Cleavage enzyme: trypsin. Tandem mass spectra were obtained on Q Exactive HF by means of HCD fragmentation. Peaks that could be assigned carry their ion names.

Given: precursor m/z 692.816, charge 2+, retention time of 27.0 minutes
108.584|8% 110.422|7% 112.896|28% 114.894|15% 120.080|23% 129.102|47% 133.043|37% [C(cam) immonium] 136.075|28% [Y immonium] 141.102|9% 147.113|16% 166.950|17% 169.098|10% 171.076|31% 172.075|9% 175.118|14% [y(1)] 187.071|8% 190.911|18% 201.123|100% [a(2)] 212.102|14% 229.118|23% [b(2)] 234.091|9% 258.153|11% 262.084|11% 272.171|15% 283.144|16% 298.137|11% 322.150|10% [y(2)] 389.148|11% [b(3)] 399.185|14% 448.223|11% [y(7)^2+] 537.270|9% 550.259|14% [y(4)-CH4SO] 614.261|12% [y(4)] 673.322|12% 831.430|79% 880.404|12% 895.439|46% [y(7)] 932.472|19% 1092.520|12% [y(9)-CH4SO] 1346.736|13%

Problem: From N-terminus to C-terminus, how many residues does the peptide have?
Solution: Residues: 11.

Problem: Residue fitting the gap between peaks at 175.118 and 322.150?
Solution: With a residue mass of 147.035, methionine (M) with oxidation matches the gap of 147.032.

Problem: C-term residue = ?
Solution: R (arginine).

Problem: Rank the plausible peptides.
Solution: DIC[+57.0215]TPAIYEM[+15.9949]R
Match confidence: confident
Runners-up: n/a

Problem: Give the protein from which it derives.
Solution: Uncharacterized protein (H312_02172, A0A059EZH6), residues 114 to 124.